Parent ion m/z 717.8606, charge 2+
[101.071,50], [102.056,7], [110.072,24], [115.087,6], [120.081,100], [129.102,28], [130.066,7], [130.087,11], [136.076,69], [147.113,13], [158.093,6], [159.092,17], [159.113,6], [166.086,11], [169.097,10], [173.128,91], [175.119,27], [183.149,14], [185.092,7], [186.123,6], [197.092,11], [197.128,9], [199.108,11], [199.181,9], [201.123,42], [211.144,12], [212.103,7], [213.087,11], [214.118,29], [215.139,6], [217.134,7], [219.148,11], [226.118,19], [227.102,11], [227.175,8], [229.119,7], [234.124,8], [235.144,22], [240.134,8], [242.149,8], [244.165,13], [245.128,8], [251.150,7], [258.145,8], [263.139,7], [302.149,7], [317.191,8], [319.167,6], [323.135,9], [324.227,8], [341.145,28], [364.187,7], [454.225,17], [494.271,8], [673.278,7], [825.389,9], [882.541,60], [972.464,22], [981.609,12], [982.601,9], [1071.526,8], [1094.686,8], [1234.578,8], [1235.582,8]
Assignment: TVYVSVLPTTADF with a sodium ion in place of a proton (+21.982 Da) (unlocalised)
Confidence: 0.25
Close rivals: something else (0.75)
Fragment assignments: 120.081 = F immonium; 136.076 = Y immonium; 166.086 = y1; 173.128 = a2; 201.123 = b2; 364.187 = b3; 673.278 = y6; 972.464 = y9; 1071.526 = y10; 1234.578 = y11; 1235.582 = y11 13C

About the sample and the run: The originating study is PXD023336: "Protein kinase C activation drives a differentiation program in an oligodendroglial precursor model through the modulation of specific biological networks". The sample was prepared from Homo sapiens. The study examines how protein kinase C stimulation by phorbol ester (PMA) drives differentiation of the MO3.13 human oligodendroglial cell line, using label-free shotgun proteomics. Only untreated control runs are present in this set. Sample details: strain: MO3.13 oligodendroglial cell line; material: cells; treatment: untreated control; medium: DMEM high glucose with 10% FBS. Digested with trypsin. MS/MS on Q Exactive, fragmentation by HCD.